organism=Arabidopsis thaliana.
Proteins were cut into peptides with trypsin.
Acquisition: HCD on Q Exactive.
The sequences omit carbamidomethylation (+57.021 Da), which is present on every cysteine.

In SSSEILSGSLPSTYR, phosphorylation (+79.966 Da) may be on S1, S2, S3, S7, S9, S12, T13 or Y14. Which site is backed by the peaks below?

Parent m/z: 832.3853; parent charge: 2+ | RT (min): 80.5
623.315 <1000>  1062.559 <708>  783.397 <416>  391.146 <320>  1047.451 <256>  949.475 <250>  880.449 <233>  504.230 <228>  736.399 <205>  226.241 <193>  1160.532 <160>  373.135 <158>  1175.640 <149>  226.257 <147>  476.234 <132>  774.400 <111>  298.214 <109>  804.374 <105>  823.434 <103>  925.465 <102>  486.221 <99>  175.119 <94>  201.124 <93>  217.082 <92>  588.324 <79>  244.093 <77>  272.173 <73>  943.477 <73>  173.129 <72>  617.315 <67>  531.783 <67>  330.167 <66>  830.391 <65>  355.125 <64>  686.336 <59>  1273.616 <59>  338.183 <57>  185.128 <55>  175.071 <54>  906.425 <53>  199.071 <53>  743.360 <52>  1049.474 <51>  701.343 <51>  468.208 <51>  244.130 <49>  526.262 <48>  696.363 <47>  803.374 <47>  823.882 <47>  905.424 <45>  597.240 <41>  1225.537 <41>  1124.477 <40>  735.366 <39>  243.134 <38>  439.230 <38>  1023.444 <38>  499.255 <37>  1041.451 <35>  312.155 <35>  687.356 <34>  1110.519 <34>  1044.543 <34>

Localized to S7: SSSEILS[Phospho]GSLPSTYR. Placement on S7 fits y7 at 823.434 and y8 at 880.449; placement on S9 does not. Ion(s) b4 at 391.146, b5 at 504.230 and y9 at 1047.451: match for S7, no match for S3. Modification at S7 explains b4 at 391.146, b5 at 504.230 and y9 at 1047.451; modification at S2 does not.

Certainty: near certain
Peak assignments: 173.129 = int(SL-CO); 175.071 = b2; 175.119 = y1; 199.071 = int(SE-H2O); 201.124 = int(SL); 217.082 = int(SE); 243.134 = int(EI); 244.093 = b3-H2O; 312.155 = int(SEI-H2O); 330.167 = int(SEI); 338.183 = y2; 373.135 = b4-H2O; 391.146 = b4; 439.230 = y3; 476.234 = a5; 486.221 = b5-H2O; 504.230 = b5; 526.262 = y4; 531.783 = y10-H3PO4++; 588.324 = y11-H3PO4++; 617.315 = b6; 623.315 = y5; 686.336 = b7-H3PO4; 696.363 = y13-H3PO4++; 736.399 = y6; 743.360 = b8-H3PO4; 783.397 = parent-H3PO4++; 823.434 = y7; 830.391 = b9-H3PO4; 880.449 = y8; 943.477 = b10-H3PO4; 949.475 = y9-H3PO4; 1023.444 = b10-H2O; 1041.451 = b10; 1047.451 = y9; 1062.559 = y10-H3PO4; 1160.532 = y10; 1175.640 = y11-H3PO4; 1225.537 = b12; 1273.616 = y11